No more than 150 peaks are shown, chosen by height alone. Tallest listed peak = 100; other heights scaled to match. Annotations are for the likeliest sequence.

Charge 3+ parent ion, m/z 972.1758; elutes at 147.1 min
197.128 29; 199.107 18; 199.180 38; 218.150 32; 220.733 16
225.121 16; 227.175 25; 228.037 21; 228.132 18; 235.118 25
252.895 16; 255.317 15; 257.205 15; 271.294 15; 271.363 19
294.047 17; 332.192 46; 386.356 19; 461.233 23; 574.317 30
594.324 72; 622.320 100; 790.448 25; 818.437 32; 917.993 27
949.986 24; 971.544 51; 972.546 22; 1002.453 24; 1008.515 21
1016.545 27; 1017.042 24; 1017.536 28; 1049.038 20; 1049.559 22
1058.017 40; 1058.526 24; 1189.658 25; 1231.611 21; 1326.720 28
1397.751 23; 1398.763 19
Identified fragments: y2 218.150; y3 332.192; y4 461.233; y5 574.317; y10 1189.658; y11 1326.720; y12 1397.751; y17(2+) 949.986; y19(2+) 1049.038; b2 227.175; b5 622.320; b7 818.437; b9 1016.545; b19(2+) 1058.017; y17-CH4SO(2+) 917.993; y19-CH4SO(2+) 1017.042; a2 199.180; a5 594.324; a7 790.448; int. PV 197.128; int. PT 199.107; int. NI 228.132; int. HP 235.118; y19-CH4SO(2+) iso1 1017.536; b19(2+) iso1 1058.526; y12 iso1 1398.763
Putative IDs:
1. LIEEHPVPTPSAM(ox)VAHFQNILLENAK (very likely, 90%)
Calculated mass: 2913.5059 Da
Error: -0.1 ppm
Intensity explained: 72%
Bonds covered: 12 of 25
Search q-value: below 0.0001
Observed mass: 2913.506 Da
Order not fixed by the main ion series: E3-H5, P6-V7, P8-T9, P10-V14, F17-N19, A25-K26

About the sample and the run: Organism(s): Chlorobaculum tepidum TLS. Conditions of this sample: material: whole cell lysate; time: 20 hours post incubation. The sample was digested using trypsin. The method of fragmentation was HCD.